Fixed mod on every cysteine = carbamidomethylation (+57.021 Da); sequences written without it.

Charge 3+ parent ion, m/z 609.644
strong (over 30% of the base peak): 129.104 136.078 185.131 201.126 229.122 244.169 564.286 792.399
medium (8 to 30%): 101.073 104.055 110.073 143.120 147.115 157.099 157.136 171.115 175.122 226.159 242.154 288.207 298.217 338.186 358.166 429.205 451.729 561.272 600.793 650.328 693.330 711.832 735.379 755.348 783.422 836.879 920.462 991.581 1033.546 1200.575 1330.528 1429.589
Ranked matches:
1. DLEAVVSDSQGTAHELR - firm
Modifications: none
Theoretical neutral mass: 1825.8806 Da
Intensity explained: 27%
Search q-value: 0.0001
Precursor neutral mass: 1825.910 Da
Stretches of unproven order: D1-L2, S7-Q10, G11-E15
Labelled peaks: Imm-Q (101.073), Imm-H (110.073), y1+ (175.122), a2+ (201.126), b2+ (229.122), y2+ (288.207), b3+ (358.166), b4+ (429.205), y11++ (600.793), y12++ (650.328), y14++ (735.379), y7+ (783.422), y11+ (1200.575)

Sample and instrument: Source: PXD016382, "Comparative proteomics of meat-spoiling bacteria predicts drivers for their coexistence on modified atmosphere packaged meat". Sample details: material: bacterial cells; medium: meat simulation medium; time: exponential growth phase. For digestion, trypsin was used. Tandem mass spectra were obtained on Q Exactive HF-X by means of HCD fragmentation.